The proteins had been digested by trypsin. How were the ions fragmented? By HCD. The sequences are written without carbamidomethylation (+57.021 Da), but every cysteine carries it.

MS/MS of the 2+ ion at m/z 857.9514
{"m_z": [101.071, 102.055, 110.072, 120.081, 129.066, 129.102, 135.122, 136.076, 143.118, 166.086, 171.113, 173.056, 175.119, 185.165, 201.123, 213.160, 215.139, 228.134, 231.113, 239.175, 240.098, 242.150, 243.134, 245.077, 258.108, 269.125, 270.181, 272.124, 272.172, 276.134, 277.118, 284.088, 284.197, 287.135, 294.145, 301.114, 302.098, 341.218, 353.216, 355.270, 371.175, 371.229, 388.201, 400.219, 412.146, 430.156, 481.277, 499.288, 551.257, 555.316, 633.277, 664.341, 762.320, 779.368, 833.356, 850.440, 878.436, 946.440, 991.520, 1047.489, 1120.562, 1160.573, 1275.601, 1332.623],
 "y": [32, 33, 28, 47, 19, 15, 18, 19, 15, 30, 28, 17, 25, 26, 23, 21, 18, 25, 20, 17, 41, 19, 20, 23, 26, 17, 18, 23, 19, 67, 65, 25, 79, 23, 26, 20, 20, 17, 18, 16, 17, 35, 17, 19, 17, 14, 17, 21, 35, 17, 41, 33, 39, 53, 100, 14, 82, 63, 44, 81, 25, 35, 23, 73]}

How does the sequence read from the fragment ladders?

Neutral mass 1713.888 Da (precursor m/z 857.9514, 2+).

Starting from water plus a proton (19.018), the y series reads from the C-terminus:
y1 175.119: +156.101 = R
y2 272.172: +97.053 = P
y? 633.277: +361.105 = a gap, not read here
y? 762.320: +129.043 = E
y? 833.356: +71.036 = A
y? 946.440: +113.084 = L/I
y? 1047.489: +101.049 = T
y? 1160.573: +113.084 = L/I
y? 1275.601: +115.028 = D
y? 1332.623: +57.022 = G
Final y -> MH+: 382.27 = a gap, not read here

b ladder, read from the N-terminal end, beginning with a proton (1.007):
b2 171.113: +170.106 = a gap that could be A + V, or G + L/I
b3 284.197: +113.084 = L/I
b? 555.316: +271.119 = a gap that could be D + R

Joining the ladders at b 284.197 and y 1332.623: 99.08 = V

Reading, N- to C-terminus: {170.106}LVGDLTLAE{361.105}PR (unresolved stretches are given as masses). L = Leu or Ile.

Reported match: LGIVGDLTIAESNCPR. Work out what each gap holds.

LG weighs 170.106, for the gap of 170.106.
SNC[Carbamidomethyl] weighs 361.106, for the gap of 361.105.
The whole peptide comes to 1713.872 Da, against 1713.888 measured.

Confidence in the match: 0.90
Fragment annotation: 102.055 imm. E, 143.118 a2, 171.113 b2, 175.119 y1, 270.181 internal GIV, 272.124 internal VGD, 272.172 y2, 284.197 b3, 555.316 b6, 633.277 y5, 762.320 y6, 833.356 y7, 946.440 y8, 1047.489 y9, 1160.573 y10, 1275.601 y11, 1332.623 y12